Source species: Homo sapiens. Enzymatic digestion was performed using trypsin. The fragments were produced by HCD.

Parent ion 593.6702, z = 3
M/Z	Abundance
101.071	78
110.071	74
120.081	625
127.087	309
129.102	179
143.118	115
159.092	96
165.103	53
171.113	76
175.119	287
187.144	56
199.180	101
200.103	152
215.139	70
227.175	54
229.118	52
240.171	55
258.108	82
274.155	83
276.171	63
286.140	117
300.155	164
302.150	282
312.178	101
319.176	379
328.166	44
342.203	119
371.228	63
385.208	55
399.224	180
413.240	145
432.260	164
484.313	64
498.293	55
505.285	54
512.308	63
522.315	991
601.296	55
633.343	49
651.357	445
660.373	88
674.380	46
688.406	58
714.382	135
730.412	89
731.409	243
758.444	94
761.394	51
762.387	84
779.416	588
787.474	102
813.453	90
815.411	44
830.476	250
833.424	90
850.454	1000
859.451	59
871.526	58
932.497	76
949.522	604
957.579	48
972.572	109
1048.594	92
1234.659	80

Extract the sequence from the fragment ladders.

Precursor at m/z 593.6702 and 3+, hence neutral mass 1777.989 Da.

Here is the y series, read from the C-terminus and starting from water plus a proton (19.018):
y1 175.119: +156.101 = R
y2 312.178: +137.059 = H
y4 522.315: +210.137 = a gap that may be L/I + P (this step gives no order)
y5 651.357: +129.042 = E
y6 779.416: +128.059 = Q
y7 850.454: +71.038 = A
y8 949.522: +99.068 = V
y9 1048.594: +99.072 = V
y(n) 1234.659: +186.065 = a gap that may be W, or A + D, or E + G (this step gives no order)
Subtracting the last y ion from MH+: 544.34 = an unassigned stretch

The b ladder begins at 1.007 (a proton) and is read from the N-terminus:
b(n) 319.176: +318.169 = an unassigned stretch
b(n) 432.260: +113.084 = L/I
b(n) 660.373: +228.113 = a gap that may be D + L/I, or E + V, or M + P (this step gives no order)
b(n) 731.409: +71.036 = A
b(n) 830.476: +99.067 = V

b 432.260 plus y 1234.659 differs from the neutral mass plus two protons by 113.08 = L/I
b 660.373 plus y 1234.659 differs from the neutral mass plus two protons by 115.03 = D

That gives [gap 318.169]LLDAVVAQE[gap 210.137]HR; these steps do not settle the rest. Any L could be I.

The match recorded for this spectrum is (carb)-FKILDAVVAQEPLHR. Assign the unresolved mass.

The gap of 318.169 is (carb)-FK, calculated 318.169.
The gap of 210.137 is PL, calculated 210.137.
The peptide's calculated mass is 1777.984 Da.

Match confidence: 0.99
What each peak is: Imm-Q (101.071); Imm-H (110.071); Imm-F (120.081); internal AV-CO (143.118); internal AV (171.113); y(1) (175.119); internal IL-CO (199.180); internal AQ (200.103); internal IL (227.175); internal LD (229.118); internal QE (258.108); internal DAV (286.140); internal LDA (300.155); b(2)-NH3 (302.150); y(2) (312.178); b(2) (319.176); internal ILD (342.203); internal DAVV (385.208); internal LDAV (399.224); internal ILDA (413.240); b(3) (432.260); y(4)-NH3 (505.285); y(4) (522.315); y(5)-H2O (633.343); y(5) (651.357); b(5) (660.373); b(6)-NH3 (714.382); b(6) (731.409); y(6)-NH3 (762.387); y(6) (779.416); b(7)-NH3 (813.453); b(7) (830.476); y(7)-NH3 (833.424); y(7) (850.454); y(8)-NH3 (932.497); y(8) (949.522); y(9) (1048.594); y(11) (1234.659)